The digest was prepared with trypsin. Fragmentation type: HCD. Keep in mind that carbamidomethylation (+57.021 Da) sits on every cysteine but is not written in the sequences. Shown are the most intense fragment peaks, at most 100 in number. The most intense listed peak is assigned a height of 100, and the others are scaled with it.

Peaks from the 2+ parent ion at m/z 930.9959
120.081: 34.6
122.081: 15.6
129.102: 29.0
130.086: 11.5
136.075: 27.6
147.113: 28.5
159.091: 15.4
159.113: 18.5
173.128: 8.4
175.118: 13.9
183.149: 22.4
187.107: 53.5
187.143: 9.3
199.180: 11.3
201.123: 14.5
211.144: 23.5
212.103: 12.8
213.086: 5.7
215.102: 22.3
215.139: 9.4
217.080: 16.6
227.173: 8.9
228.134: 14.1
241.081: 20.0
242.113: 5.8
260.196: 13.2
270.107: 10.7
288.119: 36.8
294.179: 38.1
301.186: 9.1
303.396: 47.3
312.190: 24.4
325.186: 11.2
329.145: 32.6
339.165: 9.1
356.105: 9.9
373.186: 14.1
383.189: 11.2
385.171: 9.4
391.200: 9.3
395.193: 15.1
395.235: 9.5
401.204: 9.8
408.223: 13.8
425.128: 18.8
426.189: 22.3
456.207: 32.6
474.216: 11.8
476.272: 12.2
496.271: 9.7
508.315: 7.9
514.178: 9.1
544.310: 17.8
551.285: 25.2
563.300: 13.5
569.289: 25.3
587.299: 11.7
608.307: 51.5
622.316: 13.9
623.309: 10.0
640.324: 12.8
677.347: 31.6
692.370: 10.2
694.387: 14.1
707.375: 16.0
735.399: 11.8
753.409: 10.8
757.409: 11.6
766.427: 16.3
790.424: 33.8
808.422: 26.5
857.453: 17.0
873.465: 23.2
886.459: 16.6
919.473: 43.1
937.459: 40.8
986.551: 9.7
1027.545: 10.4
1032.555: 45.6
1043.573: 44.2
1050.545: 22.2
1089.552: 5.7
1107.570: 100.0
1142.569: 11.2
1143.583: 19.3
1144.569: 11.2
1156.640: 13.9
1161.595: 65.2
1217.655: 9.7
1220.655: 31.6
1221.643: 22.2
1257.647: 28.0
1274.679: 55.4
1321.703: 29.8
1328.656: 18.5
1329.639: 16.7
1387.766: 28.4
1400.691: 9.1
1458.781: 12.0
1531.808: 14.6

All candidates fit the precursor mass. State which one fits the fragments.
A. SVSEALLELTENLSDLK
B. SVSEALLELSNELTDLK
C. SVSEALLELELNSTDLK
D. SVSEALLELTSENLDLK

Option C. Ion matches (b and y): 13 for A, 14 for B, 16 for C and 13 for D.

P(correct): 99%
Peaks accounted for:
147.113	y1 +K
260.196	y2 +L
476.272	y4 +TD
563.300	y5 +S
677.347	y6 +N
790.424	y7 +L
919.473	y8 +E
1032.555	y9 +L
1161.595	y10 +E
1274.679	y11 +L
1387.766	y12 +L
694.387	y12^2
1458.781	y13 +A
187.107	b2 +SV
474.216	b5 +SEA
587.299	b6 +L
129.102	y1-H2O
130.086	y1-NH3
1143.583	y10-H2O
1144.569	y10-NH3
1257.647	y11-NH3
385.171	b4-H2O
456.207	b5-H2O
569.289	b6-H2O
159.113	a2
270.107	int SEA-H2O
288.119	int SEA
401.204	int SEAL